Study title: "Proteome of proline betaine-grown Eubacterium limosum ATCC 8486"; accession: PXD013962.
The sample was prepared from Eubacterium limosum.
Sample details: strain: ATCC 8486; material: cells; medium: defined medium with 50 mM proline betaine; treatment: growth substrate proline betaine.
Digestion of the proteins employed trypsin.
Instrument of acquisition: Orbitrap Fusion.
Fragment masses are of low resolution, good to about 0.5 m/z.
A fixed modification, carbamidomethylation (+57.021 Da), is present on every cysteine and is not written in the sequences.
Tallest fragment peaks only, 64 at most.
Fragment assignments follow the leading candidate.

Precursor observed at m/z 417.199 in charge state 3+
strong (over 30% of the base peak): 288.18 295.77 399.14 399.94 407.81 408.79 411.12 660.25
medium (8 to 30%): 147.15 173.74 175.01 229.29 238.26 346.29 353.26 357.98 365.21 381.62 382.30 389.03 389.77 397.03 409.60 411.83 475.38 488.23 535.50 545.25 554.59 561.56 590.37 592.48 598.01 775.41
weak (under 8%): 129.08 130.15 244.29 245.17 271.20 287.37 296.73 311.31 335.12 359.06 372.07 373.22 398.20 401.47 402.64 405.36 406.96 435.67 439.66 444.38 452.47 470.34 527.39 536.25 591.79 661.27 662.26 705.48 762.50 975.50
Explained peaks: y1 +K 147.15; y3 +AK 346.29; y3(2+) 173.74; y4 +E 475.38; y4(2+) 238.26; y5 +D 590.37; y5(2+) 295.77; y6 +D 705.48; y6(2+) 353.26; y7 +G 762.50; y7(2+) 381.62; y10(3+) +MEA 365.21; b2 +RM 288.18; b5 +EAG 545.25; b6 +D 660.25; b7 +D 775.41; b9 +EA 975.50; y1-NH3 130.15; b2-NH3 271.20; b3-H2O 399.14; b4-H2O 470.34; b4 or b9(2+) 488.23; precursor-H2O(3+) 411.12; b6 isotope 661.27
ID: RMEAGDDEAKK (99%)
PTMs: none
Matched intensity: 53%
Backbone bonds with an ion: 9 of 10
Protein match: RNA polymerase sigma factor SigA (sigA, A0A6N3GWE8)
Location: 150-160
Species: Eubacterium limosum
Measured neutral mass: 1248.575 Da